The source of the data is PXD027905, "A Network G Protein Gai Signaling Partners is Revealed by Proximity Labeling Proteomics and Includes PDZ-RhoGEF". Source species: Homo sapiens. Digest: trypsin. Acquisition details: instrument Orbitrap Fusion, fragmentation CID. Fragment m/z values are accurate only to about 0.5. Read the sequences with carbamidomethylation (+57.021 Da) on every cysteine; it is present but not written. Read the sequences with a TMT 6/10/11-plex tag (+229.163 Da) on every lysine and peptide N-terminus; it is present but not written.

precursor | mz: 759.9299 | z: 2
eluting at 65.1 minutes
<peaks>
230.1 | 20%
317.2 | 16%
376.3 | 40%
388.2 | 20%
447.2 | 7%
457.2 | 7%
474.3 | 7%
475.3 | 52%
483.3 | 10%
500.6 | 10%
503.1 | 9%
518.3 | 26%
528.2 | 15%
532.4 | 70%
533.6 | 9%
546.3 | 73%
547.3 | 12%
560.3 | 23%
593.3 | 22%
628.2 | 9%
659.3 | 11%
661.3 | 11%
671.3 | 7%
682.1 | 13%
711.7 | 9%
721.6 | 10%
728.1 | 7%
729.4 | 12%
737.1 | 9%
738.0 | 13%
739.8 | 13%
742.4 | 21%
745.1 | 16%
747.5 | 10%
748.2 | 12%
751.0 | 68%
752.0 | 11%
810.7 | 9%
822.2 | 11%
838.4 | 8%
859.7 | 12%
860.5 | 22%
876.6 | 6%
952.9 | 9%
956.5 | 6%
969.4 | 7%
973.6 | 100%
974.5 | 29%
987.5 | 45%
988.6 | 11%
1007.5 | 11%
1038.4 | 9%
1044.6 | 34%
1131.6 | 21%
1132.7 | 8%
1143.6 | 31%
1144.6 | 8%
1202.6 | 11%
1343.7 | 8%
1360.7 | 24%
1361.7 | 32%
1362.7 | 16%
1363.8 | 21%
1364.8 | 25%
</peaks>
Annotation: 376.3 y(1), 475.3 y(2), 532.4 y(3), 661.3 y(4), 876.6 y(6), 973.6 y(7), 1044.6 y(8), 1131.6 y(9), 1202.6 y(10), 317.2 b(1), 388.2 b(2), 546.3 b(4), 987.5 b(8), 1143.6 b(10), 956.5 y(7)-NH3, 457.2 b(3)-H2O, 528.2 b(4)-H2O, 969.4 b(8)-H2O, 447.2 a(3), 518.3 a(4), 729.4 a(6), 751.0 p-H2O^2, 547.3 b(4) iso1, 974.5 y(7) iso1, 988.6 b(8) iso1, 1132.7 y(9) iso1, 1144.6 b(10) iso1
Best hit: SASAPNTEGVK
Match probability: 0.99
PTMs: only the fixed ones
Elemental formula: C59[13C]8H113N15[15N]2O22
Monoisotopic mass: 1517.8455 Da
Backbone bonds with an ion: 9 of 10
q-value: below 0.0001
Precursor neutral mass: 1517.845 Da
Residues the ladder does not order: N6-T7